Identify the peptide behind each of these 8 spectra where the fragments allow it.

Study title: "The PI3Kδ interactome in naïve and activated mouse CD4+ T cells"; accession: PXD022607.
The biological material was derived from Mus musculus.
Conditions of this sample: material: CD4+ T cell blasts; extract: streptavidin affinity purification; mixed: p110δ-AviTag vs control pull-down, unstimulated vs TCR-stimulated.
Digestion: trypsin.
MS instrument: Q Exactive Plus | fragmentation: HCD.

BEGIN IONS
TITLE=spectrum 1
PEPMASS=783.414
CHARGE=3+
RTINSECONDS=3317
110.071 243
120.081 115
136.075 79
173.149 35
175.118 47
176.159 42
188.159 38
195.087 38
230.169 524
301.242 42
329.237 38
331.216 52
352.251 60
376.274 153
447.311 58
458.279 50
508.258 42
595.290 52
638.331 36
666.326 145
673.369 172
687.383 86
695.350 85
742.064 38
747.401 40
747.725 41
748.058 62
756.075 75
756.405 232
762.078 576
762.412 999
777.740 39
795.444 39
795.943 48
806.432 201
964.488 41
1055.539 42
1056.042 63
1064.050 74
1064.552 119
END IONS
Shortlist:
1. (+229.16)-TLNDM(+15.99)RQEYEQLIAK(+229.16) and a sodium ion in place of a proton (+21.982 Da), position not fixed by the fragments (40%)
2. another sequence or form (60%)
Measured neutral mass: 2347.220 Da
Assignments:
376.27	y1+
447.31	y2+
331.22	b1+
673.37	b4+
756.41	y10-NH3++
762.08	precursor-CH4SO+++
777.74	precursor-NH3+++
136.08	immonium Y
230.17	tag ion
762.41	precursor-CH4SO+++ iso1

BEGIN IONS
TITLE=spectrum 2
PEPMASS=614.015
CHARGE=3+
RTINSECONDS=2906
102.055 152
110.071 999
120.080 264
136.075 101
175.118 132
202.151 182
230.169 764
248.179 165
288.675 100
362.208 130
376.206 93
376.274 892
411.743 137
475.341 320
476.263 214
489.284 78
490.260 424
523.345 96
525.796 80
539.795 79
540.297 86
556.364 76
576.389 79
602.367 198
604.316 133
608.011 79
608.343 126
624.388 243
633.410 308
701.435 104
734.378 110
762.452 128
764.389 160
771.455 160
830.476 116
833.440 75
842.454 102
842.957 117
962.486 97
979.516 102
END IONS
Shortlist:
1. (+229.16)-RW(+31.99)FVEVEGTVK(+229.16) (85%)
2. another sequence or form (15%)
Share of listed intensity explained: 54%
Bond coverage: 7 of 10
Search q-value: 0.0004
Taxon: Mus musculus
Measured neutral mass: 1839.023 Da
Assignments:
376.27	y1+
475.34	y2+
576.39	y3+
633.41	y4+
762.45	y5+
376.21	b3++
979.52	b5+
490.26	b5++
539.80	b6++
604.32	b7++
734.38	b3-NH3+
833.44	b4-NH3+
962.49	b5-NH3+
608.01	precursor-H2O+++
608.34	precursor-NH3+++
102.06	immonium E
120.08	immonium F
230.17	tag ion
540.30	b6++ iso1

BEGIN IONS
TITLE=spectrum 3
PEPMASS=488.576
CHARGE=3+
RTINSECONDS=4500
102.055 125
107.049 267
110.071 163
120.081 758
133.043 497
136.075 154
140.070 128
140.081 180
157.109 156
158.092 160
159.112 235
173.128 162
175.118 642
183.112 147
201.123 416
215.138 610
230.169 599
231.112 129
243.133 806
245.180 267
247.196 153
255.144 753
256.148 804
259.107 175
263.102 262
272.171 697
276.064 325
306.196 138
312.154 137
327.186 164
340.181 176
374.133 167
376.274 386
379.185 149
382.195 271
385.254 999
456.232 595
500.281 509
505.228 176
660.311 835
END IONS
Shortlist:
1. LEFDISVC(+57.02)DLPR (99%)
Share of listed intensity explained: 62%
Bond coverage: 7 of 11
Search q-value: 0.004
Measured neutral mass: 1462.706 Da
Assignments:
175.12	y1+
272.17	y2+
385.25	y3+
500.28	y4+
660.31	y5+
243.13	b2+
505.23	b4+
157.11	y1-H2O+
158.09	y1-NH3+
255.14	y2-NH3+
215.14	a2+
173.13	int IS-CO
183.11	int IS-H2O
201.12	int IS
263.10	int FD
276.06	int C(+57.02)D
102.06	immonium E
120.08	immonium F
133.04	immonium C(cam)

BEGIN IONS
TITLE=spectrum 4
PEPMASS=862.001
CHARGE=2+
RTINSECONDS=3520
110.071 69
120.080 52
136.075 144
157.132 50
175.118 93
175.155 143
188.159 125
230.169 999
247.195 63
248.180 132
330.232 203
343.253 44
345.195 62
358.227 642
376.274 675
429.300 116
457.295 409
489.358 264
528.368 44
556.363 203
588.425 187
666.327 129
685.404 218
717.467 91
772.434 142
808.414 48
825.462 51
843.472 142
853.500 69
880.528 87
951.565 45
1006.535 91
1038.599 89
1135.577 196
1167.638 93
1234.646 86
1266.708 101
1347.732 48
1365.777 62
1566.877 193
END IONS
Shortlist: no confident match
Measured neutral mass: 1721.987 Da

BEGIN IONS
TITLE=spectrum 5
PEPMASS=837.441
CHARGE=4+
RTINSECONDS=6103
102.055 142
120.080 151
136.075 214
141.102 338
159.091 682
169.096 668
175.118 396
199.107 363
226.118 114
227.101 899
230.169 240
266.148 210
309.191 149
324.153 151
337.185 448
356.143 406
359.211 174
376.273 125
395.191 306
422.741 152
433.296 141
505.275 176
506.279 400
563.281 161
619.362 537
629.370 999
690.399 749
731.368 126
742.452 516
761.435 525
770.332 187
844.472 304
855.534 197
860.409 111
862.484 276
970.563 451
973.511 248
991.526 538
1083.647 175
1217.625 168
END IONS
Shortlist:
1. (+229.16)-EFLAATEPEPAPAPAPEEWLDILGNGLLR at M+1 (99%)
Share of listed intensity explained: 91%
Bond coverage: 14 of 28
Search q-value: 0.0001
Taxon: Mus musculus
Measured neutral mass: 3345.735 Da (M+1 peak)
Assignments:
175.12	y1+
629.37	y6+
742.45	y7+
855.53	y8+
970.56	y9+
1083.65	y10+
359.21	b1+
506.28	b2+
619.36	b3+
690.40	b4+
761.44	b5+
862.48	b6+
991.53	b7+
1217.63	b9+
844.47	b6-H2O+
973.51	b7-H2O+
141.10	int PA-CO
169.10	int PA
199.11	int EP-CO
227.10	int EP
266.15	int PAP
324.15	int PEP
337.19	int PAPA
356.14	int EPE
395.19	int PEPA
505.28	int PAPAPA
563.28	int PEPAPA
770.33	int PEEWLD
102.06	immonium E
120.08	immonium F
159.09	immonium W
230.17	tag ion

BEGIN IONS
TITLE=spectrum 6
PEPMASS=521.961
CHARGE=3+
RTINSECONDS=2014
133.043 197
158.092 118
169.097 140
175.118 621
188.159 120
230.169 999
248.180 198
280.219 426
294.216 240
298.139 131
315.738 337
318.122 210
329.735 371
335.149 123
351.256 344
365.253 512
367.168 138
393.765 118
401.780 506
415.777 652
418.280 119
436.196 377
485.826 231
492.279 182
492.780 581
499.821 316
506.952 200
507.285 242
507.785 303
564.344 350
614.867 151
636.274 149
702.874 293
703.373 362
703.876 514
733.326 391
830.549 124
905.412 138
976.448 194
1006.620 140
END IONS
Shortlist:
1. (+229.16)-K(+229.16)AATPAETC(+57.02)R at M+1 (99%)
Share of listed intensity explained: 56%
Bond coverage: 9 of 9
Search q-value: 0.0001
Taxon: Mus musculus
Measured neutral mass: 1562.861 Da (M+1 peak)
Assignments:
175.12	y1+
335.15	y2+
436.20	y3+
636.27	y5+
733.33	y6+
367.17	y6++
905.41	y8+
976.45	y9+
294.22	b1++
329.74	b2++
365.25	b3++
830.55	b4+
415.78	b4++
499.82	b6++
564.34	b7++
614.87	b8++
158.09	y1-NH3+
318.12	y2-NH3+
169.10	int PA
298.14	int PAE
133.04	immonium C(cam)
230.17	tag ion

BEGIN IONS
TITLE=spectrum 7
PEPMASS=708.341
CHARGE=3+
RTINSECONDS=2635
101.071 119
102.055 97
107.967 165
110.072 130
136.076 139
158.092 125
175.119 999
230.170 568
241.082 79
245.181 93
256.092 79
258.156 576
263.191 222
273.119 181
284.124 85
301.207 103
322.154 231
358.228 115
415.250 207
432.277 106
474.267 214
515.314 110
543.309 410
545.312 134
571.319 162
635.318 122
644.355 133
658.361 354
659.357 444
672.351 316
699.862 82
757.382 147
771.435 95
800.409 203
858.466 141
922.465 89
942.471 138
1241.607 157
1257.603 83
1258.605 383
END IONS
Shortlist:
1. (+229.16)-AGGQEQN(+0.98)GTQSSIVVDM(+15.99)R (85%)
2. (+229.16)-AGGQEQNGTQ(+0.98)SSIVVDM(+15.99)R (5%)
Positional isomers that this scan does not fully resolve.
Share of listed intensity explained: 59%
Bond coverage: 10 of 17
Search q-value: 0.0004
Taxon: Mus musculus
Measured neutral mass: 2122.001 Da
Assignments (top candidate):
175.12	y1+
322.15	y2+
635.32	y5+
922.47	y8+
301.21	b1+
358.23	b2+
415.25	b3+
543.31	b4+
672.35	b5+
800.41	b6+
158.09	y1-NH3+
258.16	y2-CH4SO+
571.32	y5-CH4SO+
771.44	y7-CH4SO+
858.47	y8-CH4SO+
515.31	a4+
644.36	a5+
101.07	immonium Q
102.06	immonium E
230.17	tag ion

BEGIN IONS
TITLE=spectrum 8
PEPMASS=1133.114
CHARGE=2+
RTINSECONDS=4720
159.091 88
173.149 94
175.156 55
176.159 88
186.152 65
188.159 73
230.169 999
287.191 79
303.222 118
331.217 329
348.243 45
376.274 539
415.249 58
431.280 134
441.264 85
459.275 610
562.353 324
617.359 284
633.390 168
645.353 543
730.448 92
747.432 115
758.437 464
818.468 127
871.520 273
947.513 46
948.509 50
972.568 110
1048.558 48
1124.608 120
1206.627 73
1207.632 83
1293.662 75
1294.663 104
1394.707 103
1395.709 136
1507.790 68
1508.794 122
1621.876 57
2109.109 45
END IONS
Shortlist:
1. (+229.16)-TQWLLTSGTTEANAWK(+229.16) (99%)
Share of listed intensity explained: 89%
Bond coverage: 14 of 15
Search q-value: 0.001
Taxon: Streptomyces avidinii
Measured neutral mass: 2264.213 Da
Assignments:
376.27	y1+
562.35	y2+
633.39	y3+
747.43	y4+
818.47	y5+
947.51	y6+
1048.56	y7+
1206.63	y9+
1293.66	y10+
1394.71	y11+
1507.79	y12+
331.22	b1+
459.28	b2+
645.35	b3+
758.44	b4+
871.52	b5+
972.57	b6+
441.26	b2-H2O+
303.22	a1+
431.28	a2+
617.36	a3+
1124.61	precursor-NH3++
159.09	immonium W
230.17	tag ion
948.51	y6+ iso1
1207.63	y9+ iso1
1294.66	y10+ iso1
1395.71	y11+ iso1
1508.79	y12+ iso1